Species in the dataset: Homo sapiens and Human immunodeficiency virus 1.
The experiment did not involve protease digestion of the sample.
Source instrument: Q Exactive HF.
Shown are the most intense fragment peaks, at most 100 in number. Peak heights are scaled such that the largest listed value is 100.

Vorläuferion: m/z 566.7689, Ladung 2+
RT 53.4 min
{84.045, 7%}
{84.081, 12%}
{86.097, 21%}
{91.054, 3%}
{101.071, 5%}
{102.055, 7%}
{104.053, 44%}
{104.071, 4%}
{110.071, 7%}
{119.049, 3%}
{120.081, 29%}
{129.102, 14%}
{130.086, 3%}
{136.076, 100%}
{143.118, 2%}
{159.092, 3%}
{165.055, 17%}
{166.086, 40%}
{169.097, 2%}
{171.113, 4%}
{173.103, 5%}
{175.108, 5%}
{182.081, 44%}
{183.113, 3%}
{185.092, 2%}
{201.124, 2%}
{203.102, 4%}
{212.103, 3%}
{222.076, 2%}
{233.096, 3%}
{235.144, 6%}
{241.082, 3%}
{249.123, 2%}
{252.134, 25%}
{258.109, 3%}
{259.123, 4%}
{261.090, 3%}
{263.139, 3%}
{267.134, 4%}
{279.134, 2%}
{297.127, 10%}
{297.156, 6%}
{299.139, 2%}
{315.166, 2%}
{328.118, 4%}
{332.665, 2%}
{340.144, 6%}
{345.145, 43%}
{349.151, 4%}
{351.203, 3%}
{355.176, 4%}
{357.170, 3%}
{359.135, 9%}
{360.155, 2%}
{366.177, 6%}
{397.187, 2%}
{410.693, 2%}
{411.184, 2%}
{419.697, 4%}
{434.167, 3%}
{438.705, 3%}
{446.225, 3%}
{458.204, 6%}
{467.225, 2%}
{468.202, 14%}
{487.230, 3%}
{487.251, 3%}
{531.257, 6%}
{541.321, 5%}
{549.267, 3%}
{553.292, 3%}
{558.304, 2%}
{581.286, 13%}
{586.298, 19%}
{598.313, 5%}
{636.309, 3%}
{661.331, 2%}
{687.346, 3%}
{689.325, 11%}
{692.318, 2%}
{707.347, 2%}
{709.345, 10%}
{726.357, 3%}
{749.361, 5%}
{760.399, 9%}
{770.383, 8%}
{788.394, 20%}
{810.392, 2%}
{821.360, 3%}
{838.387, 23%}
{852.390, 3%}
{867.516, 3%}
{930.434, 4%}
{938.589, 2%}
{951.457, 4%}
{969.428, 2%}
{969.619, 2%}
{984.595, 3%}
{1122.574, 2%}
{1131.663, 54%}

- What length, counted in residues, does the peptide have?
  A total of 9 residues.

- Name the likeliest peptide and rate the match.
    TTKDGWVYY (prob. 99%)

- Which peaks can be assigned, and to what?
  Imm-Y = 136.076, y_1 = 182.081, y_2 = 345.145, b_7 = 788.394, Imm-K-17 = 84.081, b_6 = 689.325, a_7 = 760.399, DGW internal = 359.135, b_7-18 = 770.383, DGWV internal = 458.204, a_2 = 175.108, b_2 = 203.102, b_8 = 951.457, y_7 = 930.434, b_4 = 446.225, KDGW internal = 487.230, Imm-W = 159.092, b_2-18 = 185.092, b_8-18^2 = 467.225, a_6 = 661.331

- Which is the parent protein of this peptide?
  WW domain-containing oxidoreductase (WWOX, Q9NZC7, Homo sapiens), residues 26 to 34.

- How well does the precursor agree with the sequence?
  Referenced to the computed m/z of 566.7691, the error is -0.4 ppm.

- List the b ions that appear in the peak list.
  b2, b4, b6, b7 and b8.

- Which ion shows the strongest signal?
  m/z 136.076 is due to Imm-Y, that is, the immonium ion of tyrosine.